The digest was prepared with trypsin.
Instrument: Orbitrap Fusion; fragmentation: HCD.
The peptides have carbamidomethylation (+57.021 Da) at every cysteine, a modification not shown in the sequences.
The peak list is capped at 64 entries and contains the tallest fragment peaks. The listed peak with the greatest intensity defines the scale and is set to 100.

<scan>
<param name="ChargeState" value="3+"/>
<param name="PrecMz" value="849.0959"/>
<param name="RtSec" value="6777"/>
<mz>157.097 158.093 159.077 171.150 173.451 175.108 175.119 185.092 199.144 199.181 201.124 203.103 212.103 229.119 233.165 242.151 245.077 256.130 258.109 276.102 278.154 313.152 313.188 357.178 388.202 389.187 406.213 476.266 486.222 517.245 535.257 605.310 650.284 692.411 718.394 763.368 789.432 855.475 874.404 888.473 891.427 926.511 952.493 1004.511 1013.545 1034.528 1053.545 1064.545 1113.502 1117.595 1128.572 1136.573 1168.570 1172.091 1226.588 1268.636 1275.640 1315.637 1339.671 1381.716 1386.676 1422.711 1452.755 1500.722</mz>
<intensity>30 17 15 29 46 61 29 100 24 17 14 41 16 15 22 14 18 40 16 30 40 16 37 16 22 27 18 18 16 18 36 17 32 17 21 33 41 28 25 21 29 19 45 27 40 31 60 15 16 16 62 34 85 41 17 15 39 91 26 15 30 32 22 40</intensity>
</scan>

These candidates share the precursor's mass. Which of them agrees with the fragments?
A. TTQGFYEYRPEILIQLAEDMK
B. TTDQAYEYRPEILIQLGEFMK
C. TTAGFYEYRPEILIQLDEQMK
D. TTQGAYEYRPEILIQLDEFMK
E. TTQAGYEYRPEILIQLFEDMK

Final answer: C, TTAGFYEYRPEILIQLDEQMK.

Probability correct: 99%
Interpreted peaks: 175.108 = a2+; 185.092 = b2-H2O+; 203.103 = b2+; 256.130 = b3-H2O+; 278.154 = y2+; 313.152 = b4-H2O+; 357.178 = int. QLD; 388.202 = y3-H2O+; 389.187 = y3-NH3+; 406.213 = y3+; 486.222 = int. QLDE; 517.245 = y4-H2O+; 535.257 = y4+; 650.284 = y5+; 763.368 = y6+; 874.404 = y7-NH3+; 888.473 = y14++; 891.427 = y7+; 1004.511 = y8+; 1034.528 = y16++; 1117.595 = y9+; 1136.573 = y18++; 1172.091 = y19++